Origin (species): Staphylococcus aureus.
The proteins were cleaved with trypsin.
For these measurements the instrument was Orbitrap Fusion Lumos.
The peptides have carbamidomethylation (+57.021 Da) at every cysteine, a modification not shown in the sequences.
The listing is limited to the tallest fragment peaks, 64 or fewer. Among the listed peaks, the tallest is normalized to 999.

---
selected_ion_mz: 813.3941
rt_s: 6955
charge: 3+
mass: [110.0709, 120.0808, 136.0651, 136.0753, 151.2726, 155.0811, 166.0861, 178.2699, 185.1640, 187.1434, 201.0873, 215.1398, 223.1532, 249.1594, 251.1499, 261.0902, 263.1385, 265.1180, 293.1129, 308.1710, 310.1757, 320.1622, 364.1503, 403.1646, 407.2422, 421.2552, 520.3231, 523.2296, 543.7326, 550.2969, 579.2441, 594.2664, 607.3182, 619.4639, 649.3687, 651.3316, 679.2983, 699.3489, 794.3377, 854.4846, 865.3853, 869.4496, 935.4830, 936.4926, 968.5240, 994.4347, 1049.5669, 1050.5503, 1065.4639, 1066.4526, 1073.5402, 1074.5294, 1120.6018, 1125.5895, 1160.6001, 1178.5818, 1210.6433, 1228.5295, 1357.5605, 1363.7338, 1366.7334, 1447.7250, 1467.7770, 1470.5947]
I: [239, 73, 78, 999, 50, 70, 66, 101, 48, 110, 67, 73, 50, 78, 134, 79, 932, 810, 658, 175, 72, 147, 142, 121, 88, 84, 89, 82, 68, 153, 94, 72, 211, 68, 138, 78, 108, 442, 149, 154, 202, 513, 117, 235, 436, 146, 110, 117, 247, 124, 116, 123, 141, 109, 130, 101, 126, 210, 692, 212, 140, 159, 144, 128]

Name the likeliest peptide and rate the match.
1. YEAEQDVHNAAEIVGIHLEGPF, probability 99%

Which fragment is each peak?
immonium H 110.07, immonium F 120.08, immonium Y 136.08, internal-GP 155.08, y1+ 166.09, internal-EA 201.09, internal-IH-CO 223.15, internal-IH 251.15, y2+ 263.14, a2+ 265.12, b2+ 293.11, internal-GIH 308.17, y3+ 320.16, b3+ 364.15, internal-VGIH 407.24, internal-GIHL 421.26, b9++ 543.73, b10++ 579.24, b12++ 679.30, y6+ 699.35, y8+ 869.45, y9+ 968.52, y20++ 1073.54, y11+ 1210.64, b11+ 1228.53, b12+ 1357.56